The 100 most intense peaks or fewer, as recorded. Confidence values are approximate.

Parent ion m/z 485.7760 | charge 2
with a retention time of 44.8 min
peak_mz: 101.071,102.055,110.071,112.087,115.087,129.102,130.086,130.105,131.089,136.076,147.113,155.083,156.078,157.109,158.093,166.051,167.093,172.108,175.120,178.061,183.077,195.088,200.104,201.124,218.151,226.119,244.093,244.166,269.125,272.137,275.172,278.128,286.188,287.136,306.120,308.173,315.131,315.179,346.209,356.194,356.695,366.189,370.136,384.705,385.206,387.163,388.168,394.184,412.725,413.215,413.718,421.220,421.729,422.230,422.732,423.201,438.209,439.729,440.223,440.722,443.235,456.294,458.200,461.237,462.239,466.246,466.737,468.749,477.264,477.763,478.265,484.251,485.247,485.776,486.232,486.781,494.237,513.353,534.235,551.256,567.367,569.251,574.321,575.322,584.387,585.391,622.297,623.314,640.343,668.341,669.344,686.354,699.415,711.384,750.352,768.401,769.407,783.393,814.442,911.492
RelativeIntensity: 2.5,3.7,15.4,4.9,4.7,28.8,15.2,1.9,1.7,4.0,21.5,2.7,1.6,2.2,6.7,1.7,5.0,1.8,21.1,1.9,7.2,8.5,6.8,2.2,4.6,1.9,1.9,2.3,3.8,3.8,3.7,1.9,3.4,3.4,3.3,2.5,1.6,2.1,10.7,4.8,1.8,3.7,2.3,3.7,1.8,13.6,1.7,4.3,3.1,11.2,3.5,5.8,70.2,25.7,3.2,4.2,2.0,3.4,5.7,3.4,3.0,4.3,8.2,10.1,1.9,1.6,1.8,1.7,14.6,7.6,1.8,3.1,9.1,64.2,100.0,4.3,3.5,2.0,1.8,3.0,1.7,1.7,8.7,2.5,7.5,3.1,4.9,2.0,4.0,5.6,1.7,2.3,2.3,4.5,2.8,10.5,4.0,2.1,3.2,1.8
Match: RDDAPLRK
Conf.: near certain
PTMs: none
Chemical formula: C40H71N15O13
Explained intensity: 32%
Bonds covered: 7 of 7
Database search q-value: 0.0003
Residues whose order the peaks leave open: none
Peak labels: 112.087 imm. R-17, 129.102 y1-18, 130.086 y1-17, 130.105 y1-18 iso1, 131.089 y1-17 iso1, 147.113 y1, 269.125 b5-18^2, 272.137 b2, 278.128 b5^2, 286.188 y2-17, 370.136 b3-17, 387.163 b3, 388.168 b3 iso1, 412.725 b7^2, 458.200 b4, 477.264 precursor-17^2, 477.763 precursor-17^2 iso1, 478.265 precursor-17^2 iso2, 485.776 precursor^2, 513.353 y4, 567.367 y5-17, 584.387 y5, 585.391 y5 iso1, 640.343 a6, 668.341 b6, 669.344 b6 iso1, 699.415 y6, 814.442 y7

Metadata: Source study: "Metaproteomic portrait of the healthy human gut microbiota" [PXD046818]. Experimental condition: organism: human gut metagenome; material: feces; clinical group: healthy. Digested with trypsin. Instrument: orbitrap, HCD.